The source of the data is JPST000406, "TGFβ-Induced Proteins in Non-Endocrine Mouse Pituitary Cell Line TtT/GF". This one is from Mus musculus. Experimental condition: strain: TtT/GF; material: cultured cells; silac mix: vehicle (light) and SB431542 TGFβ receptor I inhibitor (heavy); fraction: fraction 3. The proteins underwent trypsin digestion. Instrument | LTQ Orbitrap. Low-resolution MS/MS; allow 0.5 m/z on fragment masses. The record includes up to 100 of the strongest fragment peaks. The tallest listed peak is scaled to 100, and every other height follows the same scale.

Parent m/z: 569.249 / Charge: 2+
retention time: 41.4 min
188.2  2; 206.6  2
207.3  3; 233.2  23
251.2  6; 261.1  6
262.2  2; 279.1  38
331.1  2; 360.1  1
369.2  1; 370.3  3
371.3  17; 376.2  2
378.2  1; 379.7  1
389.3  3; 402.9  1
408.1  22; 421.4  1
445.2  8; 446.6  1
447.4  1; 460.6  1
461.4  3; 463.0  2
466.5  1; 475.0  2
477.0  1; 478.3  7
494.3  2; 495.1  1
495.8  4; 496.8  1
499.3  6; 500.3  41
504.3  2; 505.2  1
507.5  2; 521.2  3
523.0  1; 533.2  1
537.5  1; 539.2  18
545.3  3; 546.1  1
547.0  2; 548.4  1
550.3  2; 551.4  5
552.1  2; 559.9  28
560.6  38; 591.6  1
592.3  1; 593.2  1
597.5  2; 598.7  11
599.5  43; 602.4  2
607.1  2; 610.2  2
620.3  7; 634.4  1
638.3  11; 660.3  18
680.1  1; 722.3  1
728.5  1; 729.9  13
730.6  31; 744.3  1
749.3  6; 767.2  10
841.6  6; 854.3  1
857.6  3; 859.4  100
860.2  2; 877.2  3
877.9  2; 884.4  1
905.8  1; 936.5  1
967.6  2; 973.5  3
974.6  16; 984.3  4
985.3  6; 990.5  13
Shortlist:
- YDEMVESMK[+6.0201] [very strong]
Matched intensity: 62%; Backbone bonds with an ion: 7 of 8; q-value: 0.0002; Protein match: 14-3-3 protein epsilon (Ywhae, P62259); Taxon: Mus musculus; Observed mass: 1136.483 Da; Order taken from the database: S7-M8
What each peak is:
y3: 371.3
y4: 500.3
y5: 599.5
y6: 730.6
y7: 859.4
y8: 974.6
b2: 279.1
b3: 408.1
b4: 539.2
b5: 638.3
b6: 767.2
b8: 985.3
b2-H2O: 261.1
b4-H2O: 521.2
b5-H2O: 620.3
b6-H2O: 749.3
parent-H2O++: 560.6
y7 isotope: 860.2